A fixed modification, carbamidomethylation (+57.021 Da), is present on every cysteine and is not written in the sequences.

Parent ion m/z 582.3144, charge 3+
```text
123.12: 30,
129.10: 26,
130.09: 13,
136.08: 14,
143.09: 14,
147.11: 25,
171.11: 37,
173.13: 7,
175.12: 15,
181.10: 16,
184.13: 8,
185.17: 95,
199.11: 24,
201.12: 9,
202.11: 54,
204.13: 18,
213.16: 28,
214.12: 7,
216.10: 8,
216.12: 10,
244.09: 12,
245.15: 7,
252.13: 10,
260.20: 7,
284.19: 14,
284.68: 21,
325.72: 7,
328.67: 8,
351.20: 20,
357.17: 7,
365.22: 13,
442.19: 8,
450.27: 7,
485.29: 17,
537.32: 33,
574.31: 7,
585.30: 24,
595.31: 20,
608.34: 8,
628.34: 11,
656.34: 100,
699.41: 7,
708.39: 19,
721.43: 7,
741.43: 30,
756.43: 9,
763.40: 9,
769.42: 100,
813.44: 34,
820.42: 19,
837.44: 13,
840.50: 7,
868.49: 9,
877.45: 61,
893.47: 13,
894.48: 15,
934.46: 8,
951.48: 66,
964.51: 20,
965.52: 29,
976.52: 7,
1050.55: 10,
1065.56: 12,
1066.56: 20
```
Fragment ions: y1 (147.11), y2 (260.20), y7 (763.40), y8 (820.42), y9 (877.45), y10 (976.52), b5 (585.30), b6 (656.34), b6++ (328.67), b7 (769.42), b8 (868.49), y1-H2O (129.10), y1-NH3 (130.09), y8-CH4SO (756.43), y9-CH4SO (813.44), b10-NH3 (965.52), a6 (628.34), a7 (741.43), a8 (840.50), internal VGG (214.12)
Top candidate: RDEALALVGGGGM(ox)ELLK
Assignment confidence: near certain
Formula: C74H129N21O25S
Calculated monoisotopic mass: 1743.9189 Da
Explained intensity: 40%
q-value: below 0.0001
Protein: ABC1 atypical kinase-like domain-containing protein (Esi_0018_0015, D7FNF4)
Position in protein: 816-832
Species: Ectocarpus siliculosus
Measured neutral mass: 1743.921 Da

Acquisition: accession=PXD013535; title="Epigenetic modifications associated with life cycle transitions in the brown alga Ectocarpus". Sample species: Ectocarpus siliculosus. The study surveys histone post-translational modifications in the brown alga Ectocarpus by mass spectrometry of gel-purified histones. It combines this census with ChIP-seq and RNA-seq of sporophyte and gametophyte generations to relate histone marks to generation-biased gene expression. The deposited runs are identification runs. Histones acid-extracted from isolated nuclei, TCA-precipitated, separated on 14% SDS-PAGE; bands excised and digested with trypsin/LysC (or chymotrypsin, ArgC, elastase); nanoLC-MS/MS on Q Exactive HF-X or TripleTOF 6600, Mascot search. The sample: strain: Ec32; material: histones from isolated nuclei; extract: acid-extracted histones, SDS-PAGE gel band, protease digest. For digestion, trypsin was used. Spectra were acquired by HCD fragmentation; the instrument was Q Exactive HF-X.